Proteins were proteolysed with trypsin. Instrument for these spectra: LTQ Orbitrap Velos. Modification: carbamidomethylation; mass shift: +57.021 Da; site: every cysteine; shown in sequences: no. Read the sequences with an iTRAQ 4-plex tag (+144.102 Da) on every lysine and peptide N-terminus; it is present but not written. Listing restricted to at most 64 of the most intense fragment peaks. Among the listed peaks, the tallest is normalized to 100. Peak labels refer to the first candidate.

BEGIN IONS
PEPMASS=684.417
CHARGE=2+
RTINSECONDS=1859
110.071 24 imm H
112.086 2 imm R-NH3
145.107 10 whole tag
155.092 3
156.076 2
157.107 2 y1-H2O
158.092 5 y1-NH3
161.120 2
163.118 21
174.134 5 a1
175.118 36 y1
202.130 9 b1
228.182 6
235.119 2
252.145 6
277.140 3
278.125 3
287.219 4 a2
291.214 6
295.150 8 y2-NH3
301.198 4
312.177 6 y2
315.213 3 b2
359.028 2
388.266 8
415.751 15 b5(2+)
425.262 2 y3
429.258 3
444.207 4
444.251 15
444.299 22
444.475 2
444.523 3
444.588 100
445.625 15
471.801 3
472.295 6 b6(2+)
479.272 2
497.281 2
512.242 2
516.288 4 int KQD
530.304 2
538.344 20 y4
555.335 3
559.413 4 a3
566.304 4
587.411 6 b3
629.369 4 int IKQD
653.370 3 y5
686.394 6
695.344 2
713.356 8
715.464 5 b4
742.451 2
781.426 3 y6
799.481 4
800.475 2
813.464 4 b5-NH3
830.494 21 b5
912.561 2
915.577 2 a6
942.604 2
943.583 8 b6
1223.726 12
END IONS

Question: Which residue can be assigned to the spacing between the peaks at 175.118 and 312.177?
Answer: Observed difference: 137.059. Matching residue: histidine (H). Residue mass: 137.059.

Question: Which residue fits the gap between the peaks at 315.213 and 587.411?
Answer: The match is lysine (K) with an iTRAQ 4-plex tag: gap 272.198, residue mass 272.197.

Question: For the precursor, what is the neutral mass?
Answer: First m/z − 1.00728, then × 2: 1366.819 Da.

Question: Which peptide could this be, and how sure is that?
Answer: GIKQDLIHR (confident)

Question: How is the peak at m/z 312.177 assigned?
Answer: m/z 312.177 = y2; the last 2 residues (HR), charge 1+.

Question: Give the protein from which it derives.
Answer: SAP domain-containing ribonucleoprotein (SARNP, P82979), residues 29 to 37.

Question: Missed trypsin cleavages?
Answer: Cleavage did not occur after K3; the total is 1.